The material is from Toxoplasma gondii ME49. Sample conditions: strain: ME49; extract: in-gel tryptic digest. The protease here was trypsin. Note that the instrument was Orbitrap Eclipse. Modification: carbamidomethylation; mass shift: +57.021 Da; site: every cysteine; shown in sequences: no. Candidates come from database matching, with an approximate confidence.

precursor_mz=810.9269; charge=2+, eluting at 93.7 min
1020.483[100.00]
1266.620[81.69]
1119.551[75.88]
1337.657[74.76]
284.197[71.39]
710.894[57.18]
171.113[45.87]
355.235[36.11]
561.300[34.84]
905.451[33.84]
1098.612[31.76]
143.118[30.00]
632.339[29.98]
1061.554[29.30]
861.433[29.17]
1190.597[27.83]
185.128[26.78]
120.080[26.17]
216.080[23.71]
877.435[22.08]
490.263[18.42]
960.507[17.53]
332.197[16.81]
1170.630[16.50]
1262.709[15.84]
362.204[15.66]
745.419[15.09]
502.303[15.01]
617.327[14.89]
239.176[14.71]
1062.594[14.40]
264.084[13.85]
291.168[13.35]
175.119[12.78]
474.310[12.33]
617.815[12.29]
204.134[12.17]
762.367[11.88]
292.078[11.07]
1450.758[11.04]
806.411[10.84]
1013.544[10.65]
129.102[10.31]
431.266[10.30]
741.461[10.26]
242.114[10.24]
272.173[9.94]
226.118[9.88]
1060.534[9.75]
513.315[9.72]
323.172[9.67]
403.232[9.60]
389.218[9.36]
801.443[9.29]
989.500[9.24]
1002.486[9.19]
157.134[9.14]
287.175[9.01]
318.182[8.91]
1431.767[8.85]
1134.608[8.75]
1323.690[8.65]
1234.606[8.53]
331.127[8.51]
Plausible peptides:
1. AVLAFVDCLAAQASGK (firm)
Formula: C71H117N19O22S
Share of listed intensity explained: 56%
Protein match: RNA cytidine acetyltransferase (TGME49_218610, S8EUM7)
Organism: Toxoplasma gondii
Order taken from the database: A1-V2, G15-K16
Peaks accounted for: 120.08 [immonium F]; 129.10 [y1-H2O]; 143.12 [a2]; 171.11 [b2]; 204.13 [y2]; 284.20 [b3]; 291.17 [y3]; 318.18 [internal-AFV]; 332.20 [internal-LAF]; 355.24 [b4]; 362.20 [y4]; 474.31 [a5]; 490.26 [y5]; 502.30 [b5]; 561.30 [y6]; 632.34 [y7]; 745.42 [y8]; 905.45 [y9]; 1020.48 [y10]; 1119.55 [y11]; 1266.62 [y12]; 1337.66 [y13]; 1450.76 [y14]
Likely also present: LAVFETVVDETIER (2+, m/z 810.93): 175.12 [y1]; 185.13 [b2]; 431.27 [b4]; 762.37 [y6]; 861.43 [y7]; 960.51 [y8]; 1061.55 [y9]; 1190.60 [y10]